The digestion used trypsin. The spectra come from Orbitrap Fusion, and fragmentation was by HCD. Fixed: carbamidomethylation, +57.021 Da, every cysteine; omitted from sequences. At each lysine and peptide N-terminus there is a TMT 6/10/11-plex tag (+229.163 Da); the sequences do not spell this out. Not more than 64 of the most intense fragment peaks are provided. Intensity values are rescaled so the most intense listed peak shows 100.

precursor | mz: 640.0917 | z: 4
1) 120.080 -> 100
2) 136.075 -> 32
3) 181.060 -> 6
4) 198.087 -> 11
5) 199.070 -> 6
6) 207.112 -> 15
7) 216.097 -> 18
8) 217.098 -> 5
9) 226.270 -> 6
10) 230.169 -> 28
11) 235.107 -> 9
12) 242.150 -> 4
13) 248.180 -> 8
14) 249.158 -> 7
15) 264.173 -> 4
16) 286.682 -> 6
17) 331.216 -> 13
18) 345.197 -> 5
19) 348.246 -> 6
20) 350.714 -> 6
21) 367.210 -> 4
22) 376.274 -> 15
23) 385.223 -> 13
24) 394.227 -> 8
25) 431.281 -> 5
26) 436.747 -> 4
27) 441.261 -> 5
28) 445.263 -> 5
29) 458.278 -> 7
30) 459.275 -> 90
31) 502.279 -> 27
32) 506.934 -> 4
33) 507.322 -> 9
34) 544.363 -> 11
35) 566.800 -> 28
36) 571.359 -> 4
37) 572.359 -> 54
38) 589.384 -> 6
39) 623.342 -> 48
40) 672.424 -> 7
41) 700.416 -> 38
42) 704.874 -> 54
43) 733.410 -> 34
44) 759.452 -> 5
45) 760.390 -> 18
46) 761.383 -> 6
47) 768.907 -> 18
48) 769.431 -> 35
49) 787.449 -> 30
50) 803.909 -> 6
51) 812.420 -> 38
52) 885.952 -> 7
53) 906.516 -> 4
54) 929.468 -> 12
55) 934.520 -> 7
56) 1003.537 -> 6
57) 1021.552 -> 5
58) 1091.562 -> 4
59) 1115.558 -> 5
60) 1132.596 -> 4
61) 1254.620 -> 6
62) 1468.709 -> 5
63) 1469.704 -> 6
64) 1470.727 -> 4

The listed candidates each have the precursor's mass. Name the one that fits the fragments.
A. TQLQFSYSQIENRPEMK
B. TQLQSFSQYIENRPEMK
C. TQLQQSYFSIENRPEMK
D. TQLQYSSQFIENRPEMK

B: TQLQSFSQYIENRPEMK.

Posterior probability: 0.99
Identified fragments: 376.27 = y1 | 733.41 = y4 | 367.21 = y4^2 | 445.26 = y5^2 | 502.28 = y6^2 | 1132.60 = y7 | 566.80 = y7^2 | 623.34 = y8^2 | 704.87 = y9^2 | 768.91 = y10^2 | 812.42 = y11^2 | 885.95 = y12^2 | 929.47 = y13^2 | 331.22 = b1 | 459.28 = b2 | 572.36 = b3 | 700.42 = b4 | 787.45 = b5 | 934.52 = b6 | 1021.55 = b7 | 436.75 = y5-NH3^2 | 1115.56 = y7-NH3 | 760.39 = y10-NH3^2 | 803.91 = y11-NH3^2 | 441.26 = b2-H2O | 769.43 = b5-H2O | 431.28 = a2 | 544.36 = a3 | 672.42 = a4 | 759.45 = a5 | 906.52 = a6 | 198.09 = int(QS-H2O) | 207.11 = int(SF-CO) | 216.10 = int(QS) | 217.10 = int(SF-H2O) | 235.11 = int(SF) | 242.15 = int(QL) | 120.08 = imm(F) | 136.08 = imm(Y) | 230.17 = whole tag